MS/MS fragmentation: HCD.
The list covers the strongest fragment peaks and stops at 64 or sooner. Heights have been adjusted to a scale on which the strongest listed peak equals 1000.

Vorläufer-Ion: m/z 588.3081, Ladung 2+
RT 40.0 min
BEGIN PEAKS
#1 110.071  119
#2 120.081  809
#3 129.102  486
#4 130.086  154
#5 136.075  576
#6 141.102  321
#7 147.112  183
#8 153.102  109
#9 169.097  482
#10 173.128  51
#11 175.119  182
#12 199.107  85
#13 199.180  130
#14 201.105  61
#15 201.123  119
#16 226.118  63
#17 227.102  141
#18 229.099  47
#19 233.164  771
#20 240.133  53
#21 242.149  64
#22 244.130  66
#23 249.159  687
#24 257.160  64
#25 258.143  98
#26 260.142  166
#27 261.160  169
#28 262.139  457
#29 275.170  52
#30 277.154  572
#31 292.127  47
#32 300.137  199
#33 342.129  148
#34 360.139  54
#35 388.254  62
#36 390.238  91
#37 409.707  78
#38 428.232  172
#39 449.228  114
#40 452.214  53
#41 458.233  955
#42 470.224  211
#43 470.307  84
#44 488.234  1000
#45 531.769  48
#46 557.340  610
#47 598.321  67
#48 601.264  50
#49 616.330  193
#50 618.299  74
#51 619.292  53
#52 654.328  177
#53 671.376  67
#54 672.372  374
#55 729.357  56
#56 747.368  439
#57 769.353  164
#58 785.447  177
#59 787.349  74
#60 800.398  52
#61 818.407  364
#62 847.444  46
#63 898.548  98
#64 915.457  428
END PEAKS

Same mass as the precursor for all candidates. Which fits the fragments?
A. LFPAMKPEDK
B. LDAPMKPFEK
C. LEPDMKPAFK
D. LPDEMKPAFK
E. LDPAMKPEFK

Candidate A.

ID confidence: secure, 99%
Peak labels: y1+ +K = 147.112 | y2+ +D = 262.139 | y4+ +PE = 488.234 | y5+ +K = 616.330 | y6+ +M = 747.368 | y7+ +A = 818.407 | y7++ = 409.707 | y8+ +P = 915.457 | y8++ = 458.233 | y9++ +F = 531.769 | b2+ +LF = 261.160 | y1-H2O+ = 129.102 | y1-NH3+ = 130.086 | y2-H2O+ = 244.130 | y4-H2O+ = 470.224 | y5-H2O+ = 598.321 | y6-H2O+ = 729.357 | y7-H2O+ = 800.398 | b8-NH3++ = 449.228 | a2+ = 233.164 | internal PA-CO = 141.102 | internal PA = 169.097 | internal PE-CO = 199.107 | internal PE = 227.102 | internal MK = 260.142 | internal PAM = 300.137 | internal PED = 342.129 | internal PAMK = 428.232 | internal PAMKPE = 654.328 | imm. F = 120.081